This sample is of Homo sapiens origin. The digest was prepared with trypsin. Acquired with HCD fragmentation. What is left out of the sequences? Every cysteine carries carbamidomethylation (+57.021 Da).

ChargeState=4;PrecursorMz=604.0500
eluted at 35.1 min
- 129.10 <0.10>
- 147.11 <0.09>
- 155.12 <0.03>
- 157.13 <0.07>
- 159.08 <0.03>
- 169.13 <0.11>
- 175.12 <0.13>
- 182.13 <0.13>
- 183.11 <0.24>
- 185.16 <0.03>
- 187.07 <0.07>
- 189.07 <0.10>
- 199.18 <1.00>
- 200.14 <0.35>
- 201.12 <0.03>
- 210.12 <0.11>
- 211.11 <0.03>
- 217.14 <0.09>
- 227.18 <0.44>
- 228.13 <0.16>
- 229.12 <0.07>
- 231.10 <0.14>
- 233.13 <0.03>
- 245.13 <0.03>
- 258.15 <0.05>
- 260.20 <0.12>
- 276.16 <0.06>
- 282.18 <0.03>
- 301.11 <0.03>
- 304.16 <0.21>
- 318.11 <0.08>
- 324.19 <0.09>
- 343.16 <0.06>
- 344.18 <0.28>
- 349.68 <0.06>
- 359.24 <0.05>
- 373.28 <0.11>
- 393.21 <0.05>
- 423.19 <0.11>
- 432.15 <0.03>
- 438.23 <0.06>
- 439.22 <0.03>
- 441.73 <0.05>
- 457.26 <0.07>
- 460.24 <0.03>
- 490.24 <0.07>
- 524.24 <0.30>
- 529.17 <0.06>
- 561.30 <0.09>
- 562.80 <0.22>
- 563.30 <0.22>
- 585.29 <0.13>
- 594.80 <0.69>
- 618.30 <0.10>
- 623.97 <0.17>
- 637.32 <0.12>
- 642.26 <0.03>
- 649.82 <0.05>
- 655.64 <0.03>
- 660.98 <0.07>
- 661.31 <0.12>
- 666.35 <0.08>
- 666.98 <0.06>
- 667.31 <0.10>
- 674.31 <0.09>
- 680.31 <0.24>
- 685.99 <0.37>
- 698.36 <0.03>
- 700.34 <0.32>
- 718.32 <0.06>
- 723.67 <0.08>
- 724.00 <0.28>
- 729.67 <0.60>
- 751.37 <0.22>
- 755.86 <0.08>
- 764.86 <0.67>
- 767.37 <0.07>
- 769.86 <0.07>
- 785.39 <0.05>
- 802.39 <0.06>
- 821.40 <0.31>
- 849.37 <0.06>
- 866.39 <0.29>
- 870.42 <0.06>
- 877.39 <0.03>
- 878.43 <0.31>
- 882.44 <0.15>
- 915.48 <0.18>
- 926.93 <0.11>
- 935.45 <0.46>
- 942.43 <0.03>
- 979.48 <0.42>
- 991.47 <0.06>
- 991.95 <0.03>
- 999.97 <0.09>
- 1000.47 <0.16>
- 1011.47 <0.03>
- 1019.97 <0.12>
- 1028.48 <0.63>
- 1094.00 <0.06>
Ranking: {"LLMGENNLETERMPSHKEER": 0.90}
Mods: none; Molecular formula: C99H165N31O35S2; Theoretical neutral mass: 2412.1526 Da; Precursor mass error: +7.6 ppm; Matched intensity: 57%; Backbone bonds with an ion: 17 of 19; From protein: Beta-1,3-galactosyl-O-glycosyl-glycoprotein beta-1,6-N-acetylglucosaminyltransferase (GCNT1, Q02742); Taxon: Homo sapiens
Fragment assignments:
* 175.12 = y1
* 304.16 = y2
* 561.30 = y4
* 698.36 = y5
* 349.68 = y5²⁺
* 785.39 = y6
* 882.44 = y7
* 441.73 = y7²⁺
* 585.29 = y9²⁺
* 649.82 = y10²⁺
* 700.34 = y11²⁺
* 764.86 = y12²⁺
* 821.40 = y13²⁺
* 878.43 = y14²⁺
* 935.45 = y15²⁺
* 623.97 = y15³⁺
* 999.97 = y16²⁺
* 666.98 = y16³⁺
* 1028.48 = y17²⁺
* 685.99 = y17³⁺
* 1094.00 = y18²⁺
* 729.67 = y18³⁺
* 767.37 = y19³⁺
* 227.18 = b2
* 618.30 = b16³⁺
* 755.86 = y12-H2O²⁺
* 1019.97 = y17-NH3²⁺
* 199.18 = a2
* 159.08 = int. GE-CO
* 187.07 = int. GE
* 189.07 = int. MG
* 200.14 = int. NL-CO
* 217.14 = int. LM-CO
* 228.13 = int. NL
* 231.10 = int. ET
* 245.13 = int. LM
* 258.15 = int. KE
* 301.11 = int. GEN
* 318.11 = int. MGE
* 344.18 = int. LET
* 432.15 = int. MGEN
* 667.31 = y16³⁺ isotope
* 1000.47 = y16²⁺ isotope